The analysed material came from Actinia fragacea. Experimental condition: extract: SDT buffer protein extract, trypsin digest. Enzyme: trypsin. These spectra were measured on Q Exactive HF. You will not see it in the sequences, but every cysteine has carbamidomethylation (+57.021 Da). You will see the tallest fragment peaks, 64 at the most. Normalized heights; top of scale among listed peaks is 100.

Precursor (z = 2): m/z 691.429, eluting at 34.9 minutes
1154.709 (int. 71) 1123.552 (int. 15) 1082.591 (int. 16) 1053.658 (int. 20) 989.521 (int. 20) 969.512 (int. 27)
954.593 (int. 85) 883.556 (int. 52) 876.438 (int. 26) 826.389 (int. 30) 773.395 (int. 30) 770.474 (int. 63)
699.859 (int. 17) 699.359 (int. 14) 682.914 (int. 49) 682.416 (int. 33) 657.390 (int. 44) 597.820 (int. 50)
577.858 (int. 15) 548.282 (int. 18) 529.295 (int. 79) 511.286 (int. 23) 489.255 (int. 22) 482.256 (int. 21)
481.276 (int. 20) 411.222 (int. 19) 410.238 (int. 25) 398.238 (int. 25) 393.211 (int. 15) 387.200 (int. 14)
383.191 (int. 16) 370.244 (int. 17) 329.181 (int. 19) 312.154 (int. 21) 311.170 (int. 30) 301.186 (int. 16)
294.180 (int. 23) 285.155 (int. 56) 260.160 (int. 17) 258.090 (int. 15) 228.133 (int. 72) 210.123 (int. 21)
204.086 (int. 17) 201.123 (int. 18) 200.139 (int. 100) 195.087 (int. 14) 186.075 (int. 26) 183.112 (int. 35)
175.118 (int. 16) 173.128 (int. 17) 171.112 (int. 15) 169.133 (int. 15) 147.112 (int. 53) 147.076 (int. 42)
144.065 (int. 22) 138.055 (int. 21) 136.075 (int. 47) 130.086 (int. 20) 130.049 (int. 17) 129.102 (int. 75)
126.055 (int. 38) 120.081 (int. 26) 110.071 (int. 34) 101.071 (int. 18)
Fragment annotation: y1 +K at 147.112 | y5 at 529.295 | y6 +K at 657.390 | y7 +I at 770.474 | y8 +I at 883.556 | y9 +A at 954.593 | y10 +V at 1053.658 | y11 +T at 1154.709 | y11++ at 577.858 | b2 +QV at 228.133 | b3 +T at 329.181 | y1-H2O at 129.102 | y1-NH3 at 130.086 | y5-H2O at 511.286 | b2-H2O at 210.123 | b3-H2O at 311.170 | b3-NH3 at 312.154 | b4-H2O at 410.238 | b4-NH3 at 411.222 | b5-H2O at 481.276 | b5-NH3 at 482.256 | a1 at 101.071 | a2 at 200.139 | a3 at 301.186 | parent-H2O++ at 682.416 | parent-NH3++ at 682.914 | internal-VA at 171.112 | internal-VT-CO at 173.128 | internal-VT-H2O at 183.112 | internal-VT at 201.123 | internal-PDAV at 383.191
Assignment: QVTVAIIKPDAVK
Match confidence: 90%
Modified residues: none
Share of listed intensity explained: 59%
Bond coverage: 8 of 12
Source protein: guanylate kinase (LOC116288068, A0A6P8H575)
Location: 223-235
Residues the ladder does not order: Q1-V2, P9-V12